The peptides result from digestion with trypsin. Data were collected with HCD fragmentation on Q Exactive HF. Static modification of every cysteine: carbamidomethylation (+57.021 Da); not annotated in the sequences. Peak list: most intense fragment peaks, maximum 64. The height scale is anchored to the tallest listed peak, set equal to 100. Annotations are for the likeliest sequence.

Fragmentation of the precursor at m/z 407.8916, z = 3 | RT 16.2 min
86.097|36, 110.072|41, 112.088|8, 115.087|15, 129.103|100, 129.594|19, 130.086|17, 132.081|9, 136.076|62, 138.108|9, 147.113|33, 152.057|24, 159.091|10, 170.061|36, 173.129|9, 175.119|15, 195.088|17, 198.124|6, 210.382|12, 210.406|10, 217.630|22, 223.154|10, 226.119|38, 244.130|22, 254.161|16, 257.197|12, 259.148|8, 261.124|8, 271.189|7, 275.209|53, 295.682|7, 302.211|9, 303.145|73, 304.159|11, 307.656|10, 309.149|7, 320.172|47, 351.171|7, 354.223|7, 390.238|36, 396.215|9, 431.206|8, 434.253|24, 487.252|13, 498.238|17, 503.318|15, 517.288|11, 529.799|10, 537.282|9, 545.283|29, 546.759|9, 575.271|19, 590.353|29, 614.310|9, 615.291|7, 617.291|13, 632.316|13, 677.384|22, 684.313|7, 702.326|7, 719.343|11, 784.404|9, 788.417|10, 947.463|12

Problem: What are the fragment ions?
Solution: Imm-L/I (86.097); Imm-R-NH3 (112.088); y1-H2O (129.103); y2-NH3(2+) (129.594); y1-NH3 (130.086); Imm-Y (136.076); y2(2+) (138.108); y1 (147.113); PQ-CO internal (198.124); PQ internal (226.119); DK internal (244.130); RP internal (254.161); y2-H2O (257.197); y2 (275.209); y5(2+) (295.682); b2-NH3 (303.145); b5-H2O(2+) (307.656); b2 (320.172); b6-H2O(2+) (351.171); y3 (390.238); y4 (503.318); a4 (517.288); y9(2+) (529.799); b4 (545.283); y5 (590.353); b5-H2O (614.310); b5-NH3 (615.291); b5 (632.316); y6 (677.384); b6-NH3 (702.326); b6 (719.343); y7-NH3 (788.417); b8 (947.463)

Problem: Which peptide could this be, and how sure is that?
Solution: YRPQSSLDKK - firm

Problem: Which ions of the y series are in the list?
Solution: y1, y2, y3, y4, y5, y6 and y9.